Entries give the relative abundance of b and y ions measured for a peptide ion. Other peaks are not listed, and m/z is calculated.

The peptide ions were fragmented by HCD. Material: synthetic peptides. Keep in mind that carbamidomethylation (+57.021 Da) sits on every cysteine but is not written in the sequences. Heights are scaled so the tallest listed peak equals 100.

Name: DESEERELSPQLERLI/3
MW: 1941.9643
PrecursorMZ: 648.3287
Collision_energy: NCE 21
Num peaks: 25
132.102 2 y(1)
245.077 12 b(2)
332.109 2 b(3)
401.287 1 y(3)
434.766 100 y(7)++
438.173 2 b(7)++
478.282 13 y(8)++
494.715 6 b(8)++
530.330 6 y(4)
538.231 16 b(9)++
586.757 2 b(10)++
643.414 10 y(5)
650.786 5 b(11)++
677.396 2 y(11)++
707.328 2 b(12)++
741.917 4 y(12)++
771.472 3 y(6)
806.439 4 y(13)++
849.955 20 y(14)++
868.525 16 y(7)
875.338 3 b(7)
906.442 3 b(15)++
955.557 5 y(8)
988.422 6 b(8)
1075.454 21 b(9)

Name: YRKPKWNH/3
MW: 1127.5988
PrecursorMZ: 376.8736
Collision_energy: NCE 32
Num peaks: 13
156.077 100 y(1)
224.637 6 b(3)++
270.120 22 y(2)
273.163 3 b(4)++
320.172 23 b(2)
337.211 36 b(5)++
341.177 5 y(5)++
430.250 6 b(6)++
448.267 67 b(3)
456.199 16 y(3)
487.272 7 b(7)++
584.294 7 y(4)
673.414 13 b(5)

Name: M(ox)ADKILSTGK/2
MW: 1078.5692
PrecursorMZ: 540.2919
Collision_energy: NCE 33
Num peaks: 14
147.113 100 y(1)
204.134 65 y(2)
219.080 26 b(2)
305.182 44 y(3)
334.107 20 b(3)
392.214 56 y(4)
431.256 17 y(8)++
505.298 59 y(5)
575.286 16 b(5)
618.382 48 y(6)
688.370 24 b(6)
746.477 37 y(7)
861.504 54 y(8)
932.541 15 y(9)

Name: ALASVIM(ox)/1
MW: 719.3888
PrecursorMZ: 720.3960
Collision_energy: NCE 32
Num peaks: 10
166.053 42 y(1)
185.128 27 b(2)
256.166 19 b(3)
279.137 100 y(2)
343.198 22 b(4)
378.206 11 y(3)
442.266 22 b(5)
465.238 7 y(4)
536.275 3 y(5)
555.350 3 b(6)

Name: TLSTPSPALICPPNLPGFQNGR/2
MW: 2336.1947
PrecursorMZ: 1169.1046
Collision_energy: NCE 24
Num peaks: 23
215.139 7 b(2)
232.140 2 y(2)
474.242 3 y(4)
587.304 3 b(6)
755.393 3 b(8)
775.385 54 y(7)
868.477 6 b(9)
875.956 20 y(16)++
888.469 9 y(8)
967.999 71 y(18)++
981.562 14 b(10)
1018.523 18 y(19)++
1062.039 14 y(20)++
1099.564 3 y(10)
1141.592 20 b(11)
1196.617 100 y(11)
1356.648 64 y(12)
1449.741 2 b(14)
1469.732 20 y(13)
1562.825 14 b(15)
1582.816 10 y(14)
1750.906 13 y(16)
1934.990 8 y(18)

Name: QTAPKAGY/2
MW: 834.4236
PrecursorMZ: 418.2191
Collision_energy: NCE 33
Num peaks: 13
182.081 41 y(1)
230.114 6 b(2)
239.103 24 y(2)
268.147 42 y(5)++
303.666 3 y(6)++
310.140 4 y(3)
327.682 12 b(7)++
438.235 30 y(4)
526.298 2 b(5)
535.287 100 y(5)
606.325 27 y(6)
654.357 3 b(7)
707.372 4 y(7)

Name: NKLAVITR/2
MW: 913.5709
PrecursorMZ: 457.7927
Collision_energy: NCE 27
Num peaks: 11
175.119 3 y(1)
243.145 24 b(2)
276.167 3 y(2)
356.229 25 b(3)
389.251 8 y(3)
400.771 13 y(7)++
427.266 6 b(4)
488.319 16 y(4)
526.335 3 b(5)
559.356 78 y(5)
672.440 100 y(6)

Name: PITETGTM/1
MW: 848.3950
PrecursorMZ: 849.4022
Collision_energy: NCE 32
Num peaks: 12
150.058 10 y(1)
211.144 97 b(2)
251.106 17 y(2)
308.127 8 y(3)
312.192 100 b(3)
409.175 25 y(4)
441.234 79 b(4)
538.218 6 y(5)
542.282 34 b(5)
599.304 11 b(6)
639.265 13 y(6)
700.351 16 b(7)

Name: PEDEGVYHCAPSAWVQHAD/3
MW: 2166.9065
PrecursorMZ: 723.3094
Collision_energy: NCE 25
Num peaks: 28
134.045 24 y(1)
205.082 6 y(2)
227.103 59 b(2)
342.141 59 y(3)
464.196 24 b(8)++
470.199 12 y(4)
471.172 12 b(4)
505.738 29 y(9)++
544.211 76 b(9)++
569.268 24 y(5)
579.730 100 b(10)++
627.262 18 b(6)
689.802 24 y(12)++
707.291 18 b(13)++
755.347 18 y(6)
771.333 18 y(13)++
800.330 18 b(14)++
820.867 12 y(14)++
826.384 12 y(7)
849.378 24 y(15)++
849.865 41 b(15)++
913.894 47 b(16)++
971.413 71 y(17)++
1010.469 94 y(9)
1035.934 35 y(18)++
1081.506 35 y(10)
1158.452 18 b(10)
1241.537 18 y(11)

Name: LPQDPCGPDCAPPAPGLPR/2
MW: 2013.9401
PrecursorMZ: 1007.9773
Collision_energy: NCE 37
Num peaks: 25
175.119 9 y(1)
211.144 7 b(2)
272.172 18 y(2)
339.203 4 b(3)
385.256 2 y(3)
442.277 3 y(4)
454.230 21 b(4)
539.330 57 y(5)
610.367 4 y(6)
652.824 2 y(13)++
707.420 17 y(7)
768.334 2 b(7)
781.366 10 y(15)++
804.473 100 y(8)
875.510 18 y(9)
951.435 2 y(18)++
1035.540 38 y(10)
1140.445 2 b(10)
1150.567 3 y(11)
1211.482 2 b(11)
1247.620 24 y(12)
1304.642 33 y(13)
1464.672 9 y(14)
1561.725 57 y(15)
1676.752 7 y(16)